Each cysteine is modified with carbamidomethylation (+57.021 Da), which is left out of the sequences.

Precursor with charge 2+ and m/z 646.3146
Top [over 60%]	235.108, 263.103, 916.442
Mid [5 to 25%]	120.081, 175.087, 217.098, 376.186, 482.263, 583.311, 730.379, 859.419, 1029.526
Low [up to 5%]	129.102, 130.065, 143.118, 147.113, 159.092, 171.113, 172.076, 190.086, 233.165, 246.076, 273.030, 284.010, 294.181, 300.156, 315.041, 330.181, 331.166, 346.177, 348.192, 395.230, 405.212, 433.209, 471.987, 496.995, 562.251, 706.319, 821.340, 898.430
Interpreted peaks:
* 147.113 = y1
* 294.181 = y2
* 395.230 = y3
* 482.263 = y4
* 583.311 = y5
* 730.379 = y6
* 859.419 = y7
* 916.442 = y8
* 1029.526 = y9
* 263.103 = b2
* 376.186 = b3
* 433.209 = b4
* 562.251 = b5
* 129.102 = y1-H2O
* 898.430 = y8-H2O
* 235.108 = a2
* 348.192 = a3
* 405.212 = a4
* 143.118 = int. IG-CO
* 171.113 = int. IG
* 300.156 = int. IGE
* 120.081 = imm. F
First choice: DFIGEFTSTFK (confidence 99%)
Modifications: none
Calculated monoisotopic mass: 1290.6132 Da
Precursor error: +1.1 ppm
Intensity explained: 88%
Backbone bonds with an ion: 9 of 10
Taxon: Homo sapiens
Observed mass: 1290.615 Da

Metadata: Taxonomy: Homo sapiens. Ions fragmented via HCD.